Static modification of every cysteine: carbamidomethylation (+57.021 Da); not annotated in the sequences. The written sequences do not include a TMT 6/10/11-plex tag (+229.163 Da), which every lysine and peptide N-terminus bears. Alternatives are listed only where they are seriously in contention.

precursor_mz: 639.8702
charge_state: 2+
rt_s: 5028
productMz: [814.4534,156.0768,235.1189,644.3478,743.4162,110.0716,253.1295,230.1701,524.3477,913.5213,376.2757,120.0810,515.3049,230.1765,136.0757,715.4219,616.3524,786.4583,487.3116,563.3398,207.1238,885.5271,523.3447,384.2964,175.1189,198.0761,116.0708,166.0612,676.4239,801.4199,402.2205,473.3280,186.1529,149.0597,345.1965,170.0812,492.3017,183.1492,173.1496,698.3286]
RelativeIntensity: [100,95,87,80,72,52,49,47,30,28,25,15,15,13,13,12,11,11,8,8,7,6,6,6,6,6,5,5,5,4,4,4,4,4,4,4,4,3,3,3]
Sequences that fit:
  DGLEVAVLPH (0.99)
Mass error: +5.9 ppm
Matched intensity: 79%
Bond coverage: 9 of 9
Taxon: Homo sapiens
Specificity: one end was not made by the enzyme
Order not shown by the fragments: none
Peak identities: y1 (156.0768), y2 (253.1295), b1 (345.1965), b2 (402.2205), b3 (515.3049), b4 (644.3478), b5 (743.4162), b6 (814.4534), b7 (913.5213), y2-H2O (235.1189), a3 (487.3116), a4 (616.3524), a5 (715.4219), a6 (786.4583), a7 (885.5271), Imm-H (110.0716), tag ion (230.1701)

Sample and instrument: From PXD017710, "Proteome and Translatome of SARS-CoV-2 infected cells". The sample derives from Homo sapiens. Recorded for this sample: run type: fraction series; material: cells; fraction: 2. Proteolytic enzyme: trypsin. The peptide ions were fragmented by HCD; the mass spectrometer was Q Exactive HF.